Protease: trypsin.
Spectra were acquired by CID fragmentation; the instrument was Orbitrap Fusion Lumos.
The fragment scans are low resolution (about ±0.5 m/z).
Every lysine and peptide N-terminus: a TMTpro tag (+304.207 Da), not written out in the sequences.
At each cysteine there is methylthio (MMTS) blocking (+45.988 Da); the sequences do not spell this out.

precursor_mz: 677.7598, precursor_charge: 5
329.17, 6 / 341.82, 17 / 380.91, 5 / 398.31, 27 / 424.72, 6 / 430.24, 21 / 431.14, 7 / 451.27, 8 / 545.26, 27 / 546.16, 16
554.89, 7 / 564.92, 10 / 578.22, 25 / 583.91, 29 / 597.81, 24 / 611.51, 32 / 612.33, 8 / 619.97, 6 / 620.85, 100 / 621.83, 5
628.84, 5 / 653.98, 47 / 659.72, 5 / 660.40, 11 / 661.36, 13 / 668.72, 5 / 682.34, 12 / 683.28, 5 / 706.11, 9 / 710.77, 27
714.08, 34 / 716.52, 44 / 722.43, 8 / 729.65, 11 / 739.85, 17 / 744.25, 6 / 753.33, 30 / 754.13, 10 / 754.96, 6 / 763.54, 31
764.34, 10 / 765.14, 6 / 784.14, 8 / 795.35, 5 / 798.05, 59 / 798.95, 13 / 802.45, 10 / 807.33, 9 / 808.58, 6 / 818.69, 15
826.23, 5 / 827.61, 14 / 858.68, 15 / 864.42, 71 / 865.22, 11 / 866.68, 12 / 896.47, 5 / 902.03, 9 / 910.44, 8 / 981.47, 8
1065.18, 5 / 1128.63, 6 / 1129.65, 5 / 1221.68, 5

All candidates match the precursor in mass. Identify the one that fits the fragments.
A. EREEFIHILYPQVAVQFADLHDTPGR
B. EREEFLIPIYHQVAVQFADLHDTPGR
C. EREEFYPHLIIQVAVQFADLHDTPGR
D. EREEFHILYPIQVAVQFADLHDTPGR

Choice B (EREEFLIPIYHQVAVQFADLHDTPGR).

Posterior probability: 99%
Peak labels: b19+++ (864.42), b10++ (798.05), b13+++ (653.98), b9++ (716.52), y13++ (714.08), b7++ (611.51), y14++ (763.54), b16+++ (753.33), y7++ (398.31), y5 (545.26), b15+++ (710.77), y16+++ (597.81), y4 (430.24), y6++ (341.82), y15++ (827.61), b11++ (866.68), y6 (682.34), y10++ (564.92), b17+++ (802.45), b20+++ (902.03), y9 (981.47), y8 (910.44), y4 isotope (431.14), b6++ (554.89), y3 (329.17), b4++ (424.72), y10 (1128.63), y11++ (628.84), b7 (1221.68), y6 isotope (683.28), y7 (795.35)